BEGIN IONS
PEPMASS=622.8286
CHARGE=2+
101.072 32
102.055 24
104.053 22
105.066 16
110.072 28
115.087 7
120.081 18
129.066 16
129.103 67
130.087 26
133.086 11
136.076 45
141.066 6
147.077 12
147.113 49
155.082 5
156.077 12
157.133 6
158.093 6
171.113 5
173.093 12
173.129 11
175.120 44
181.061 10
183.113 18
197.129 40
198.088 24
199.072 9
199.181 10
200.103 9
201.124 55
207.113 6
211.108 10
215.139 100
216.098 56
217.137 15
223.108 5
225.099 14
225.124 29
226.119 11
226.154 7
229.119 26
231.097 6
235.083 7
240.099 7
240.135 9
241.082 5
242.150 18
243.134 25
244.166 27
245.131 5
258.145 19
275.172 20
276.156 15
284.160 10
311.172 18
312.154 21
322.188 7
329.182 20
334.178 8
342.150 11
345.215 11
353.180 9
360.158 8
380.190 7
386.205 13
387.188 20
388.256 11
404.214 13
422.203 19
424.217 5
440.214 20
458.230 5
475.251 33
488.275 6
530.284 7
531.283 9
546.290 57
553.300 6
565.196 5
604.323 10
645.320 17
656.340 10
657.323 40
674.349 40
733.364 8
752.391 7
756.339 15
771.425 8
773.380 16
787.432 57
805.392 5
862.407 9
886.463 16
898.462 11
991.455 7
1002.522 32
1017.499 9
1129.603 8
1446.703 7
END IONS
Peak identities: 147.113 y1, 276.156 y2, 404.214 y3, 475.251 y4, 546.290 y5, 674.349 y6, 787.432 y7, 1002.522 y9, 243.134 b2, 458.230 b4, 129.103 y1-H2O, 130.087 y1-NH3, 258.145 y2-H2O, 386.205 y3-H2O, 387.188 y3-NH3, 656.340 y6-H2O, 657.323 y6-NH3, 898.462 y8-NH3, 225.124 b2-H2O, 312.154 b3-H2O, 440.214 b4-H2O, 553.300 b5-H2O, 752.391 b7-H2O, 102.055 a1, 215.139 a2, 311.172 int(LSQ-H2O), 329.182 int(LSQ), 101.072 immonium Q
Putative peptide: ELSQLQAAQEK
Estimated confidence: 0.99
Elemental formula: C52H89N15O20
Calculated monoisotopic mass: 1243.6408 Da
Mass error: +1.5 ppm
Bonds covered: 8 of 10
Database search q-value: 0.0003
Protein's organism: Homo sapiens
Residues the ladder does not order: E1-L2, S3-Q4

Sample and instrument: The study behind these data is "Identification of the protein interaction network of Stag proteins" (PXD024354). Sample origin: Homo sapiens. Experimental condition: strain: HCT116 RAD21-mAID-mClover OsTIR1; material: chromatin-bound protein immunoprecipitate. The digest was prepared with trypsin. The experiment used Q Exactive as its mass spectrometer. Multiply charged fragments may be listed at their singly charged m/z, since the data were charge-deconvoluted.